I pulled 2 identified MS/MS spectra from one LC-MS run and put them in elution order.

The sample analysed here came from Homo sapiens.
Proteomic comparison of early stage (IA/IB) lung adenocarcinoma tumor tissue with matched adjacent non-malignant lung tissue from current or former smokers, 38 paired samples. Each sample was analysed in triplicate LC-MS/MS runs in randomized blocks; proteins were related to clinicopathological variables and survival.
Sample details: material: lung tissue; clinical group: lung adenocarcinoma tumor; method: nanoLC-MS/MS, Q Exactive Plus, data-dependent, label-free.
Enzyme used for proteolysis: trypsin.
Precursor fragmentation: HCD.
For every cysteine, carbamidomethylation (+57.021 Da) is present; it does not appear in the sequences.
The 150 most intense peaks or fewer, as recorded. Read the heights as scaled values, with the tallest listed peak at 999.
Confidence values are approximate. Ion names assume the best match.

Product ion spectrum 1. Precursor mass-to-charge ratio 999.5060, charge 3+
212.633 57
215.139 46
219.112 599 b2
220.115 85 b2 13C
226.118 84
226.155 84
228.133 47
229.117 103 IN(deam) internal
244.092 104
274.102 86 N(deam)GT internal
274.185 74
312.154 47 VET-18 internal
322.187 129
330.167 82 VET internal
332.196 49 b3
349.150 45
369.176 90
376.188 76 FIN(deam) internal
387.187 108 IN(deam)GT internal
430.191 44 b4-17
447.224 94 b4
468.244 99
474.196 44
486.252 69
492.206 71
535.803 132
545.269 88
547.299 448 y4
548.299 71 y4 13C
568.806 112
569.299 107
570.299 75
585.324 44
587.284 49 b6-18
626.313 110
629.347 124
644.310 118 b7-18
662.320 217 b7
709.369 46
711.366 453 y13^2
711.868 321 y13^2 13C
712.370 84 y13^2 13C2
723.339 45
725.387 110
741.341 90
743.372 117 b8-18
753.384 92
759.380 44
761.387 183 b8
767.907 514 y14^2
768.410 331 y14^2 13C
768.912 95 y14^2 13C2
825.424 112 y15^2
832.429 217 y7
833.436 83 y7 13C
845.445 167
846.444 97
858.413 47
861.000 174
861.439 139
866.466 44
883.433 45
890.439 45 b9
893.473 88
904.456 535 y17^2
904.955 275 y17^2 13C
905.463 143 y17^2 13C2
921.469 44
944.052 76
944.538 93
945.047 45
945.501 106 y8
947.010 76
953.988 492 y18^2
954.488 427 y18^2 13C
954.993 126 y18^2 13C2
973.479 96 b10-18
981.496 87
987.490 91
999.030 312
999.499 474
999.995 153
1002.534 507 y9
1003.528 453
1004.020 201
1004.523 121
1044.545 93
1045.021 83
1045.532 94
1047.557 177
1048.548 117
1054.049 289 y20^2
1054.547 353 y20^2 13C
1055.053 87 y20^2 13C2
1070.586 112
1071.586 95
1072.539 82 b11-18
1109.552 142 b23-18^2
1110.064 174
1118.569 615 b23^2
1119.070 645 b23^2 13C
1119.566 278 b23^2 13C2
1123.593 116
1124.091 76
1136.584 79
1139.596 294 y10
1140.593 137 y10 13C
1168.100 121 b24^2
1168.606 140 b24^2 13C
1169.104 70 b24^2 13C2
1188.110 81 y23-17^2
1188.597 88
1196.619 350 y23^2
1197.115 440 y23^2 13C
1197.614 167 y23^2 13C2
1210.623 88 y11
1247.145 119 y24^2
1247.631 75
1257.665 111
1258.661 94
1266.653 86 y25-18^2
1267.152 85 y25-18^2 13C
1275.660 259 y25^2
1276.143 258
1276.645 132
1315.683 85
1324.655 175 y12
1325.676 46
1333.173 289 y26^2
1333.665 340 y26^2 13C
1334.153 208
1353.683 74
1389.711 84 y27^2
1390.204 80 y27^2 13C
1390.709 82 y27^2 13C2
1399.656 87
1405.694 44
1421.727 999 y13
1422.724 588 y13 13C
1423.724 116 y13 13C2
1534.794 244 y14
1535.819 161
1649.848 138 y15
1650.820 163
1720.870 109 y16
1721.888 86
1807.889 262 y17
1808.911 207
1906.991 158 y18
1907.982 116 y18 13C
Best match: AFIN(deam)GTGVETVVSADLPNAHGLAVDWVSR
Match confidence: 99%
Alternative assignments: none
Elemental formula: C133H206N36O43 | Precursor error: -2.6 ppm | Protein match: Prolow-density lipoprotein receptor-related protein 1 (LRP1, Q07954)

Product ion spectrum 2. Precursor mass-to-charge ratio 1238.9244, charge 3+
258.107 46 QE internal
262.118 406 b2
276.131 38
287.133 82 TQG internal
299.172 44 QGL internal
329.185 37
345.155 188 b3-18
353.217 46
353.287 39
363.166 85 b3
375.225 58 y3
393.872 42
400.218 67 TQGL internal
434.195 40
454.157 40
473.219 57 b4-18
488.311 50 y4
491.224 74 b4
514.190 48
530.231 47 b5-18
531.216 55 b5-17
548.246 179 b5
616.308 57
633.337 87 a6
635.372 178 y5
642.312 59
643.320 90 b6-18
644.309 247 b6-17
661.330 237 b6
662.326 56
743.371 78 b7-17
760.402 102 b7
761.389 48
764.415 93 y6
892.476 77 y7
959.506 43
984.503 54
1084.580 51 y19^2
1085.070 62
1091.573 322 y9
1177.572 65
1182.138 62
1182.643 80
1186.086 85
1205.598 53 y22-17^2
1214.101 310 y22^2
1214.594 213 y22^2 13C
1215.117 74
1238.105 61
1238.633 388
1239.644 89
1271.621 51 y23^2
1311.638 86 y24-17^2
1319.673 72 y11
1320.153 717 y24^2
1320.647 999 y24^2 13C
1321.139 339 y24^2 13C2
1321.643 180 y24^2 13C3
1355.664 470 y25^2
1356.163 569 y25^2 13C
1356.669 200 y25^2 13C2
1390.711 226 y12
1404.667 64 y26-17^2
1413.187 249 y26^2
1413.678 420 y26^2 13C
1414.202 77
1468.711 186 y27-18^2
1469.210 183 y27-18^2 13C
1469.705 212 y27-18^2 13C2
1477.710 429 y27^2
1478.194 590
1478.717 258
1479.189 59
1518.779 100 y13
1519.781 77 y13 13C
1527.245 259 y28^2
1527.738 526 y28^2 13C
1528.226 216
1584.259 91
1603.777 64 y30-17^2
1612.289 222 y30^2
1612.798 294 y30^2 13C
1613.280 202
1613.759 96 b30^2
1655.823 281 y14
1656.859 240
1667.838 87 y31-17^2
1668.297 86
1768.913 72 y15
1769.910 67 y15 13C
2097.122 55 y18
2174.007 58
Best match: NFTQGLVEDAPDGSDASQLLHQAEVAQQEFLEVK picked at isotope +1
Match confidence: 90%
Alternative assignments: none
Elemental formula: C161H249N43O58 | Protein match: Microtubule-actin cross-linking factor 1, isoforms 1/2/3/4/5 (MACF1, Q9UPN3)